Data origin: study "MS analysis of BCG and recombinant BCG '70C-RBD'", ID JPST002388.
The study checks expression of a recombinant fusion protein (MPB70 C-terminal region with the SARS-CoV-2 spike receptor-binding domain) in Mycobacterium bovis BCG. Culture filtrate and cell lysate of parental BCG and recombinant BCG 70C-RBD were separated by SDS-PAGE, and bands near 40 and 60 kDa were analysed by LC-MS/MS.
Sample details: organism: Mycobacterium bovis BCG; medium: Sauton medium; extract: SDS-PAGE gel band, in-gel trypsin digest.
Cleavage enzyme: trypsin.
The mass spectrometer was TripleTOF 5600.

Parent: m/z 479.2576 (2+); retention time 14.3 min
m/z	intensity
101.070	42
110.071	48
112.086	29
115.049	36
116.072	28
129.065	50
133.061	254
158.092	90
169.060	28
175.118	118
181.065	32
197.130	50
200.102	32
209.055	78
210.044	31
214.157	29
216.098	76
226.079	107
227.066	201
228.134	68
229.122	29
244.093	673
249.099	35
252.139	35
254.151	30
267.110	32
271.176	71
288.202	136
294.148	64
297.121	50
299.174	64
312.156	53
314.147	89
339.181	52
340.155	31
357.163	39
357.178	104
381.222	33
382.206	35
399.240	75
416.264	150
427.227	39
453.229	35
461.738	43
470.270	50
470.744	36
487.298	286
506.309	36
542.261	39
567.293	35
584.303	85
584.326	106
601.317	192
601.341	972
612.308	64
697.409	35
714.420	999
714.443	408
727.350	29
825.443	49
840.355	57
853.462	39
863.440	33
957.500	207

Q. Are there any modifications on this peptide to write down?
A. No, there is none to report.

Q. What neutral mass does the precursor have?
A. With 1.00728 as the proton mass, (m/z − 1.00728) × 2 = 956.501 Da.

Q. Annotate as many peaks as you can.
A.
m/z 714.420: y6
m/z 601.341: y5
m/z 244.093: b2
m/z 487.298: y4
m/z 227.066: b2-17
m/z 416.264: y3
m/z 288.202: y2
m/z 175.118: y1
m/z 226.079: b2-18
m/z 584.326: y5-17
m/z 357.178: b3
m/z 158.092: y1-17
m/z 314.147: int(NAQ)
m/z 216.098: a2
m/z 399.240: y3-17
m/z 271.176: y2-17
m/z 228.134: int(IN)
m/z 470.270: y4-17
m/z 825.443: y7-17
m/z 101.070: Q immonium
m/z 427.227: int(QINA)
m/z 542.261: b5
m/z 470.744: precursor-17(2+)
m/z 697.409: y6-17
m/z 200.102: int(AQ)
m/z 340.155: b3-17
m/z 112.086: R-17 immonium

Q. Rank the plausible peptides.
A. DQINAQLR
Confidence: confident, 99%

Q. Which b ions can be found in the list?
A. b2, b3 and b5.

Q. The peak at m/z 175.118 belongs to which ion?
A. The ion y1 accounts for m/z 175.118: the last residue (R), charge 1+.

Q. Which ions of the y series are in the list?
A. y1, y2, y3, y4, y5 and y6.

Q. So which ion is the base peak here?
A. That's y6 at m/z 714.420, in other words the last 6 residues (INAQLR), charge 1+.